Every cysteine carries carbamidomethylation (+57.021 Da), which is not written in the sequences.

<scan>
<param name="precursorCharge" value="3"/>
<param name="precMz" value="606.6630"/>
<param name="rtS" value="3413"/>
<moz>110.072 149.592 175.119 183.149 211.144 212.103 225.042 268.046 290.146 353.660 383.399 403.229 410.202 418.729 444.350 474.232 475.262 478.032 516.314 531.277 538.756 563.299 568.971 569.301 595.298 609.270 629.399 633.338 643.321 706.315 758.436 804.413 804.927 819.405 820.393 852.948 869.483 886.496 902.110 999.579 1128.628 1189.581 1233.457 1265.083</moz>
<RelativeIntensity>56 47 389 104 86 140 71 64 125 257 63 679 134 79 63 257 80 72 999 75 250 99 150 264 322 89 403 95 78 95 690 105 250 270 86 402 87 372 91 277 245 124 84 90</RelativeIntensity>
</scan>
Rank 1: LPNIDHELQELLIDR (firm)
Monoisotopic mass: 1816.9683 Da
Mass error: -0.6 ppm
Taxon: Homo sapiens
Neutral mass: 1816.967 Da
Residues the ladder does not order: N3-D5
Matched peaks:
516.314,y4
758.436,y6
403.229,y3
629.399,y5
852.948,y14 2+
175.119,y1
886.496,y7
595.298,b10 2+
999.579,y8
819.405,b7
569.301,y14 3+ isotope
1128.628,y9
568.971,y14 3+
212.103,PN internal
410.202,b7 2+
290.146,y2
1189.581,b10
804.413,y13 2+
183.149,a2
633.338,y10 2+
706.315,PNIDHE internal
869.483,y7-NH3
211.144,b2
643.321,b11-NH3 2+
110.072,H immonium

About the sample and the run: Derived from Homo sapiens. The spectra were recorded with HCD fragmentation.